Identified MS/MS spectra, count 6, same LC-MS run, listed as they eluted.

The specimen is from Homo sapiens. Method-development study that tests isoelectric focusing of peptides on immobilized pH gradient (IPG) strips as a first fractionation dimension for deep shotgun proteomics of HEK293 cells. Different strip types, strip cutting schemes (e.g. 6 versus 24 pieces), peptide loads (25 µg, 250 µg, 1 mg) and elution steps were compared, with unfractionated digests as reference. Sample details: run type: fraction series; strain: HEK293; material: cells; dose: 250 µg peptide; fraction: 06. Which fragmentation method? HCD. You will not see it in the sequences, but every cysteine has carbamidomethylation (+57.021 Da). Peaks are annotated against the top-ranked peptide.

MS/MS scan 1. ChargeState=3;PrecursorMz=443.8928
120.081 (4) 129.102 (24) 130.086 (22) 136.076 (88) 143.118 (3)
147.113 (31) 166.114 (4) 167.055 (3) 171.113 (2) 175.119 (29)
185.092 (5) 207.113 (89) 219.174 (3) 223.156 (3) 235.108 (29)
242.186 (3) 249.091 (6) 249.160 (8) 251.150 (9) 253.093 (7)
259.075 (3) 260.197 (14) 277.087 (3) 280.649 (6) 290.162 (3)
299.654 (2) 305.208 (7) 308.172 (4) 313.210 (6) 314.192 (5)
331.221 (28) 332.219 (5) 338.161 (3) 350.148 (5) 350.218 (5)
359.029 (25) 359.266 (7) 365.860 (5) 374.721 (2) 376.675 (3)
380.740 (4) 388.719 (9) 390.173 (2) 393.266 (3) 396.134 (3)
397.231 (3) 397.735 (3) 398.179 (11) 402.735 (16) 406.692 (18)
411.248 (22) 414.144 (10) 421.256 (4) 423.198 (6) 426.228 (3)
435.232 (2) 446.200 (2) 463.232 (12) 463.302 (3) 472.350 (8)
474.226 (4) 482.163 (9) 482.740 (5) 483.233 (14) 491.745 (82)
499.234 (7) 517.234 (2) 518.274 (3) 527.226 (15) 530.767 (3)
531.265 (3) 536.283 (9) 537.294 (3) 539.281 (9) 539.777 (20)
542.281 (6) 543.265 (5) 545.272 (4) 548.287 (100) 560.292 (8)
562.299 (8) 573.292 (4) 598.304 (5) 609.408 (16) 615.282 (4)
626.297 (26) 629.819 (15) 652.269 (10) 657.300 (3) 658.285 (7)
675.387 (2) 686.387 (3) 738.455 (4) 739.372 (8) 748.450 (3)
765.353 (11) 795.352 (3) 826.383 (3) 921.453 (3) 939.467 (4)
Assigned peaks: 136.076 is imm(Y), 143.118 is int. LG-CO, 166.114 is y2++, 171.113 is int. LG, 175.119 is y1, 207.113 is a2, 223.156 is int. LH-CO, 235.108 is b2, 251.150 is int. LH, 253.093 is int. HD, 280.649 is y4++, 308.172 is int. GLH, 313.210 is y2-H2O, 314.192 is y2-NH3, 331.221 is y2, 338.161 is y5++, 365.860 is y9+++, 398.179 is y6-NH3++, 406.692 is y6++, 421.256 is int. LGLH, 423.198 is int. GLHD, 463.232 is y7++, 482.163 is int. HDND, 482.740 is y8-H2O++, 483.233 is y8-NH3++, 491.745 is y8++, 539.281 is y9-H2O++, 539.777 is y9-NH3++, 542.281 is y4-H2O, 543.265 is y4-NH3, 548.287 is y9++, 560.292 is y4, 629.819 is y10++, 658.285 is y5-NH3, 795.352 is y6-NH3
Peptide candidates:
1. AYLGLHDNDRR	99%
Modifications: none
Precursor mass error: -1.5 ppm

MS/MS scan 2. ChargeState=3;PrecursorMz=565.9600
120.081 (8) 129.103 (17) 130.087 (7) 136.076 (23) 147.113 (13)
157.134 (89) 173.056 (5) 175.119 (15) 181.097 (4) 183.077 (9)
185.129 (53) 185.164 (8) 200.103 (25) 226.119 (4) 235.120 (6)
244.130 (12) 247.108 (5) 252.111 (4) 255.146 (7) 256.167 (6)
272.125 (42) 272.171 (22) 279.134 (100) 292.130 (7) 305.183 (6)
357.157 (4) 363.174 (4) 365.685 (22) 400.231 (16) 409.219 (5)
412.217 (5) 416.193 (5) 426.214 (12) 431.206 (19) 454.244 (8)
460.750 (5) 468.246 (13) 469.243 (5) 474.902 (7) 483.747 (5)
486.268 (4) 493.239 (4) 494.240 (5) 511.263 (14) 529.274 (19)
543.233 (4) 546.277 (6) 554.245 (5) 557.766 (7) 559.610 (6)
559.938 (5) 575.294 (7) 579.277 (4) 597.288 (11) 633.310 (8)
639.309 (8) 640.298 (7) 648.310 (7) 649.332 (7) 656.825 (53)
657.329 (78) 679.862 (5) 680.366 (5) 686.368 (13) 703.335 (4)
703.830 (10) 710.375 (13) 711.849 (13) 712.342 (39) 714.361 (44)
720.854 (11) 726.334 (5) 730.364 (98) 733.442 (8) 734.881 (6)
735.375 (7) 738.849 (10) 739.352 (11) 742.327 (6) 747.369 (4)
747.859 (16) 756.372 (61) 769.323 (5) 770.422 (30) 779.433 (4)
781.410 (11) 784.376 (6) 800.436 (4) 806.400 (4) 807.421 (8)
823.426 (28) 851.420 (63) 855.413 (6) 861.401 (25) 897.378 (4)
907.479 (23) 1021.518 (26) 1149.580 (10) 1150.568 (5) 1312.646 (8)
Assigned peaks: 136.076 is imm(Y), 157.134 is a2, 175.119 is y1, 185.129 is b2, 200.103 is int. AQ, 226.119 is int. QP, 252.111 is int. NH, 255.146 is y2-NH3, 256.167 is b3, 272.171 is y2, 292.130 is int. QY, 400.231 is y3, 454.244 is y7++, 511.263 is y8++, 529.274 is y4, 543.233 is int. YQNH, 575.294 is y9++, 648.310 is y10-NH3++, 656.825 is y10++, 657.329 is y5, 711.849 is y11-H2O++, 712.342 is y11-NH3++, 720.854 is y11++, 747.369 is y12-H2O++, 747.859 is y12-NH3++, 756.372 is y12++, 770.422 is y6, 907.479 is y7, 1021.518 is y8, 1149.580 is y9, 1150.568 is b10-NH3, 1312.646 is y10
Peptide candidates:
1. ALAQYQNHLQEQPR	90%
Modifications: none
Precursor mass error: +5.5 ppm
Protein match: Myb-binding protein 1A (MYBBP1A, Q9BQG0)
Taxon: Homo sapiens

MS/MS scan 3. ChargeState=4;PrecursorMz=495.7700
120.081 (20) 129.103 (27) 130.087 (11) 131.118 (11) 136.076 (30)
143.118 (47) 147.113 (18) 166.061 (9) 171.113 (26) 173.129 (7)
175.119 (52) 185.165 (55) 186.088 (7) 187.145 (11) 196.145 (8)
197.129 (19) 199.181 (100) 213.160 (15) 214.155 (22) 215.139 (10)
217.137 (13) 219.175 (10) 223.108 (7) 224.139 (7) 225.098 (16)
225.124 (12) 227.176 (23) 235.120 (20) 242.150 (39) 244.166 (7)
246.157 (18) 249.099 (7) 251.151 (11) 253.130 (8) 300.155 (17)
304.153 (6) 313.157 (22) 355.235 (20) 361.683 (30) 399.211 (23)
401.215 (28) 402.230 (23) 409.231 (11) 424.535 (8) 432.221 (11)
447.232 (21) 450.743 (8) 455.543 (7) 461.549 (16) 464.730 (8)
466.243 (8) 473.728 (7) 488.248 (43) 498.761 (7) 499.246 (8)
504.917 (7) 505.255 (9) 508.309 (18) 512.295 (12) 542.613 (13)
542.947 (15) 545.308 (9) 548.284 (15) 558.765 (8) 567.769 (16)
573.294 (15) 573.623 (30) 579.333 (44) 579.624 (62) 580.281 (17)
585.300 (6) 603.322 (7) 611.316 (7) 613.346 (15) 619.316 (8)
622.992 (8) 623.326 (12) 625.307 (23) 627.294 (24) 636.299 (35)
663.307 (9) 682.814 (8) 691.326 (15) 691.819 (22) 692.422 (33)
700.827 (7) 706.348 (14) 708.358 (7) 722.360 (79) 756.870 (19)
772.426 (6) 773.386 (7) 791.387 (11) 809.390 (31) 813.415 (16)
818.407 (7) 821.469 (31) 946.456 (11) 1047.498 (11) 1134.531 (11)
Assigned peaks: 175.119 is y1, 199.181 is a2, 214.155 is int. LQ-CO, 225.098 is int. HS, 227.176 is b2, 235.120 is int. PH, 242.150 is int. LQ, 304.153 is y5-H2O++, 313.157 is y5++, 355.235 is b3, 361.683 is y6++, 401.215 is y3, 424.535 is y11+++, 466.243 is int. LQHS, 473.728 is y8++, 488.248 is y4, 504.917 is y13+++, 505.255 is y13+++ isotope, 542.613 is y14+++, 542.947 is y14+++ isotope, 558.765 is y10-H2O++, 567.769 is y10++, 585.300 is y15+++, 622.992 is y16+++, 623.326 is y16+++ isotope, 625.307 is y5, 627.294 is y11-H2O++, 636.299 is y11++, 691.326 is y12-H2O++, 691.819 is y12-NH3++, 722.360 is y6, 756.870 is y13++, 791.387 is y7-H2O, 809.390 is y7, 813.415 is y14++, 946.456 is y8, 1047.498 is y9, 1134.531 is y10
Peptide candidates:
1. LLQLLQHSTHSPHSPER	90%
Modifications: none
Precursor mass error: +8.7 ppm
Protein match: Importin-4 (IPO4, Q8TEX9)
Taxon: Homo sapiens

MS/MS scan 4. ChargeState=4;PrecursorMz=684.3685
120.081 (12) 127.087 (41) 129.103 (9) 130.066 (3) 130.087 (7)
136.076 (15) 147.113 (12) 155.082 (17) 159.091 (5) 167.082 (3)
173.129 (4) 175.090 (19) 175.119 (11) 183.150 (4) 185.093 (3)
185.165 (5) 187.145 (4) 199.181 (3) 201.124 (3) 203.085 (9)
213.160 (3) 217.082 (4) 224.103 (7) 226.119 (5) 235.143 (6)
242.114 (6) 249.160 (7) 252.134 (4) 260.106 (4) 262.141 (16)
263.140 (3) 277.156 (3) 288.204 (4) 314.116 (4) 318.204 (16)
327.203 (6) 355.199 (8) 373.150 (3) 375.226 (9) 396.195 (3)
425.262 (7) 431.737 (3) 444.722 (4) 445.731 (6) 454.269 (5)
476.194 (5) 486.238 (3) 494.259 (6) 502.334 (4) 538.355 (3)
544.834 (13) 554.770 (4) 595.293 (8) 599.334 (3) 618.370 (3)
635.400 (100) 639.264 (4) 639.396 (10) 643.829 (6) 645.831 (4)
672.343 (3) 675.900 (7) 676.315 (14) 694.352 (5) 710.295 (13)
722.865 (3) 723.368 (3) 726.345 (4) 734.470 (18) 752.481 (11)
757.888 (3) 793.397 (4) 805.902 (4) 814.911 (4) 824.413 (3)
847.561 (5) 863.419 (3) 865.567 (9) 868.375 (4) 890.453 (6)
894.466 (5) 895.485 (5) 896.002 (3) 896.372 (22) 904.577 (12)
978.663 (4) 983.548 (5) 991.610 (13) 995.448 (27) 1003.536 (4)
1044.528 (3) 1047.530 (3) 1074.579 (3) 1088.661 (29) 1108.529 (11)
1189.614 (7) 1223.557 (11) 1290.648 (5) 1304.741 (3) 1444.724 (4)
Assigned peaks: 120.081 is imm(F), 175.090 is a2, 175.119 is y1, 203.085 is b2, 224.103 is int. PSG-H2O, 242.114 is int. PSG, 252.134 is int. GPP, 260.106 is b3, 288.204 is y2, 318.204 is y5++, 327.203 is int. NVL, 355.199 is int. PSGL, 425.262 is y3, 454.269 is int. PSGLV, 544.834 is y10++, 618.370 is y5-NH3, 635.400 is y5, 734.470 is y6, 847.561 is y7, 863.419 is b17-H2O++, 904.577 is y8, 991.610 is y9, 1088.661 is y10, 1304.741 is y12
Peptide candidates:
1. AMGPPPTPHFNVLADTPSGLVPLHLR	99%
Modifications: none
Precursor mass error: +0.9 ppm
Protein match: SWI/SNF complex subunit SMARCC1 (SMARCC1, Q92922)
Taxon: Homo sapiens

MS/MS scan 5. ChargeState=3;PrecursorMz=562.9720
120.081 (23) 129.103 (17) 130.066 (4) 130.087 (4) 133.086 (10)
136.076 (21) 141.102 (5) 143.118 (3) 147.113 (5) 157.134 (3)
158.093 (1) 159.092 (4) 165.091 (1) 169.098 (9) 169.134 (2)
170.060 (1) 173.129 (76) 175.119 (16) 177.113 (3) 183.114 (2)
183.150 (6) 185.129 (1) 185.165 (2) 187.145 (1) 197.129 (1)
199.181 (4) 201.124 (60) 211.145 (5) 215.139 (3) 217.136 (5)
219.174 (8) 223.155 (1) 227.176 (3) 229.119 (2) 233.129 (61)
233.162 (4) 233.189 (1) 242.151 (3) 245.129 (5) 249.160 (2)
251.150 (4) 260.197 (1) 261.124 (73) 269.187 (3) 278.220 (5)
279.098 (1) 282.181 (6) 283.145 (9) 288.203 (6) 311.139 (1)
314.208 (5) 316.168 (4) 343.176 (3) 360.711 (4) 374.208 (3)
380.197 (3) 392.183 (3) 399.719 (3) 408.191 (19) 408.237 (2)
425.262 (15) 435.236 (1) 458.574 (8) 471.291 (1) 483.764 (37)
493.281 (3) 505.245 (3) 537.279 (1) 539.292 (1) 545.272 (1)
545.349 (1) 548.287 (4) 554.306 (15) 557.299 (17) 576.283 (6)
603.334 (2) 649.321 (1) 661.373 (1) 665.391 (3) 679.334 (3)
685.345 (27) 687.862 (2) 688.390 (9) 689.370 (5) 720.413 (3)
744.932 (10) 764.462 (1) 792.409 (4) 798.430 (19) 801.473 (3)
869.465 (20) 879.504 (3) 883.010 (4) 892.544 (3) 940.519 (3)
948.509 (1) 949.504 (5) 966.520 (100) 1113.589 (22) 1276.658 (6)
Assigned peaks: 120.081 is imm(F), 136.076 is imm(Y), 141.102 is int. PA-CO, 157.134 is int. AI-CO, 158.093 is y1-NH3, 169.098 is int. PA, 173.129 is a2, 175.119 is y1, 183.114 is b2-H2O, 183.150 is int. LP-CO, 185.129 is int. AI, 199.181 is int. LL-CO, 201.124 is b2, 211.145 is int. LP, 217.136 is int. FP-CO, 223.155 is int. HL-CO, 227.176 is int. LL, 233.129 is int. PY-CO, 245.129 is int. FP, 251.150 is int. HL, 261.124 is int. PY, 282.181 is int. PAI, 283.145 is int. YF-CO, 288.203 is y2, 311.139 is int. YF, 314.208 is b3, 316.168 is int. FPA, 343.176 is y5++, 374.208 is int. LPY, 380.197 is int. EHL, 399.719 is y6++, 408.191 is int. PYF, 408.237 is y3-NH3, 425.262 is y3, 435.236 is y7++, 458.574 is y11+++, 483.764 is y8++, 505.245 is int. PYFP, 537.279 is y4-NH3, 548.287 is y9-H2O++, 554.306 is y4, 557.299 is y9++, 576.283 is int. PYFPA, 685.345 is y5, 689.370 is int. PYFPAI, 798.430 is y6, 869.465 is y7, 948.509 is y8-H2O, 966.520 is y8, 1113.589 is y9, 1276.658 is y10
Peptide candidates:
1. SLLPYFPAIMEHLR	99%
Modifications: none
Precursor mass error: -1.3 ppm
Protein match: Importin-4 (IPO4, Q8TEX9)
Taxon: Homo sapiens

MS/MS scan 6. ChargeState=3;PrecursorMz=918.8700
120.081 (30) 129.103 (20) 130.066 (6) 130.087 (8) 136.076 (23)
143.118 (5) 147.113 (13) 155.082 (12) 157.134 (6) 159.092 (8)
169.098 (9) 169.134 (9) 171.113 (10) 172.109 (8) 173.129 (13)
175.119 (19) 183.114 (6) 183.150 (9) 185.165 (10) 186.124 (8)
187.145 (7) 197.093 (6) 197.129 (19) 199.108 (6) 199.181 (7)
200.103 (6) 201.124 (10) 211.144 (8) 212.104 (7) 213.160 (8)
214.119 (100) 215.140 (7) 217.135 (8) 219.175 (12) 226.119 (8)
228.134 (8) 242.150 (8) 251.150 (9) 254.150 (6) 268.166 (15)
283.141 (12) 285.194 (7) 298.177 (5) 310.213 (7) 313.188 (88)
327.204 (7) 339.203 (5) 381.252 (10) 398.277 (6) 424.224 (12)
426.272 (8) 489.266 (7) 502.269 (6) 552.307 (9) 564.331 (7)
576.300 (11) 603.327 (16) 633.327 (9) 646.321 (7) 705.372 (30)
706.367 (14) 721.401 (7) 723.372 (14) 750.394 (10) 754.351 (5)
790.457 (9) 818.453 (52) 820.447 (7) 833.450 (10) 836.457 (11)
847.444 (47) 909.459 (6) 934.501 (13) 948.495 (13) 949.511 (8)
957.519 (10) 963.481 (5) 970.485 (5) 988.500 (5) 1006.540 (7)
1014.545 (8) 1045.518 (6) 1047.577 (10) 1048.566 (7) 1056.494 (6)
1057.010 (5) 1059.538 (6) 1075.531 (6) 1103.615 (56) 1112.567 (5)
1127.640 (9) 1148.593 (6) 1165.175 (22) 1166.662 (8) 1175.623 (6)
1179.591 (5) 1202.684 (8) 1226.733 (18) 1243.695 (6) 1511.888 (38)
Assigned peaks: 120.081 is imm(F), 129.103 is y1-H2O, 130.087 is y1-NH3, 143.118 is int. GI-CO, 147.113 is y1, 155.082 is int. PG, 169.134 is int. PV-CO, 171.113 is int. GI, 173.129 is int. SL-CO, 183.114 is int. SL-H2O, 183.150 is int. LP-CO, 185.165 is int. VL-CO, 186.124 is a2, 187.145 is int. LT-CO, 197.093 is b2-NH3, 197.129 is int. PV, 201.124 is int. SL, 211.144 is int. LP, 213.160 is int. VL, 214.119 is b2, 215.140 is int. LT, 226.119 is int. PGA, 228.134 is int. LN, 242.150 is int. GAL, 251.150 is int. HI, 254.150 is int. VPG, 268.166 is int. LPG, 285.194 is a3, 310.213 is int. VLP, 313.188 is b3, 327.204 is int. NVL, 339.203 is int. LPGA, 381.252 is int. PGII, 398.277 is a4, 426.272 is b4, 489.266 is y4, 552.307 is y10++, 576.300 is y5, 723.372 is y6, 818.453 is y7-H2O, 836.457 is y7, 1006.540 is y9, 1103.615 is y10, 1165.175 is y22++, 1202.684 is y11, 1243.695 is b12, 1511.888 is y14
Peptide candidates:
1. VNVLPGALTQHIPVLVPGIIFSLNDK	90%
Modifications: none
Precursor mass error: +1.4 ppm
Protein match: Cullin-associated NEDD8-dissociated protein 1 (CAND1, Q86VP6)
Taxon: Homo sapiens